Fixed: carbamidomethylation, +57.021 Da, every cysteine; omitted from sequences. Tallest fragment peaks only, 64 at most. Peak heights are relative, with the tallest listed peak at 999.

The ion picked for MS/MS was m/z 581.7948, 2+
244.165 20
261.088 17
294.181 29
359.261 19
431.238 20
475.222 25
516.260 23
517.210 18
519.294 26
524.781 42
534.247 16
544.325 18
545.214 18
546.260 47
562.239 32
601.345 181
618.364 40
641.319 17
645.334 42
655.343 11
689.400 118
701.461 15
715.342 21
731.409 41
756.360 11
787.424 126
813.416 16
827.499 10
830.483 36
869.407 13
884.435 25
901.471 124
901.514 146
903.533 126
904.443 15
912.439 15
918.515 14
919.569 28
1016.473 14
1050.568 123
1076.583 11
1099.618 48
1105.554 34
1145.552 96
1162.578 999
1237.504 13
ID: GGFNWGLHFK
Conf.: firm
Modified residues: none
Elemental formula: C57H75N15O12
Error: +2.7 ppm
Source protein: Polypeptide N-acetylgalactosaminyltransferase 11 (Galnt11, Q921L8)
Organism: Mus musculus
Neutral mass: 1161.575 Da
What each peak is: 294.181 (y2), 431.238 (y3), 516.260 (y8-NH3++), 534.247 (a5), 544.325 (y4), 545.214 (b5-NH3), 562.239 (b5), 601.345 (y5), 787.424 (y6), 869.407 (b8), 884.435 (y7-NH3), 901.471 (y7), 1016.473 (b9), 1105.554 (y9), 1162.578 (precursor)

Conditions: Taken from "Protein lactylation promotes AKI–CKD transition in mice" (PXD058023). The sample derives from Mus musculus. Sample details: material: kidney. The digest was prepared with trypsin. Instrument of acquisition: timsTOF Pro. Note that fragments of known charge are reported as if singly charged.